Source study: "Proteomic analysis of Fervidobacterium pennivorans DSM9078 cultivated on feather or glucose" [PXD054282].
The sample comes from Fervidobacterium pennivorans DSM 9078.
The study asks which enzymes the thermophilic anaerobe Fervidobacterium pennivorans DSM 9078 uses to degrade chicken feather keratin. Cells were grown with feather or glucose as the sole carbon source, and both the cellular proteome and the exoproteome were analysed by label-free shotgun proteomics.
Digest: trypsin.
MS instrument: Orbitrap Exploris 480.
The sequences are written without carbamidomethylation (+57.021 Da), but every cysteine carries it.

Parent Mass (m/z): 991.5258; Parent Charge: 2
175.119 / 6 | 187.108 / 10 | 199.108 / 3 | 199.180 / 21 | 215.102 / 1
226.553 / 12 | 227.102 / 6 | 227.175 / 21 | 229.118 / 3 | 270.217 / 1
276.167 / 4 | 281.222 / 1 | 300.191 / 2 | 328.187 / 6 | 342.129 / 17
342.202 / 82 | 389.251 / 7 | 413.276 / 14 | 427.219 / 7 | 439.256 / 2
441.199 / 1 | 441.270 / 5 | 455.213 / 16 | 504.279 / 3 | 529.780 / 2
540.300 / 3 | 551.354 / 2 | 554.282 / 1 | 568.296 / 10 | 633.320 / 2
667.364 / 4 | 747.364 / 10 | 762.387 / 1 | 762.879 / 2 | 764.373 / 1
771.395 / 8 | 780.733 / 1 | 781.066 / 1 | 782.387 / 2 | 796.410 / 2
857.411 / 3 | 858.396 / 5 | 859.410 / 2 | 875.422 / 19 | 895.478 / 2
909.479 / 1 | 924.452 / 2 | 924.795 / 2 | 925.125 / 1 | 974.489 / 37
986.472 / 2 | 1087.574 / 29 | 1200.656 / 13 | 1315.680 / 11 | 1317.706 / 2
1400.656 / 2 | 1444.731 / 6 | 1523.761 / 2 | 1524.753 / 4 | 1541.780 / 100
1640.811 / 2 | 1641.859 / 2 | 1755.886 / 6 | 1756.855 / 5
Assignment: ILDVPEDIIVQNEDITR
Chance of being right: 99%
Competing matches: n/a
Molecular formula: C86H144N22O31 | Explained intensity: 89% | From protein: Redox-sensing transcriptional repressor Rex (rex, H9UBT4) | Protein positions: 186-202 | Protein's organism: Fervidobacterium pennivorans | Precursor neutral mass: 1981.037 Da | Order not fixed by the main ion series: none
Assignments: 1541.780 is y13; 342.202 is b3; 974.489 is y8; 1087.574 is y9; 227.175 is b2; 199.180 is a2; 875.422 is y7; 342.129 is int. PED; 455.213 is int. PEDI; 413.276 is a4; 1200.656 is y10; 1315.680 is y11; 568.296 is int. PEDII; 187.108 is int. DV-CO; 747.364 is y6; 771.395 is y13++; 389.251 is y3; 227.102 is int. PE; 1444.731 is y12; 328.187 is int. LDV; 1755.886 is y15; 175.119 is y1; 441.270 is b4; 858.396 is y7-NH3; 667.364 is b6; 276.167 is y2; 1524.753 is y13-NH3; 504.279 is y4; 199.108 is int. PE-CO; 229.118 is int. LD; 857.411 is y7-H2O; 633.320 is y5; 782.387 is b7; 895.478 is b8; 1523.761 is y13-H2O; 762.879 is y13-NH3++; 762.387 is y13-H2O++; 441.199 is int. DVPE; 215.102 is int. DV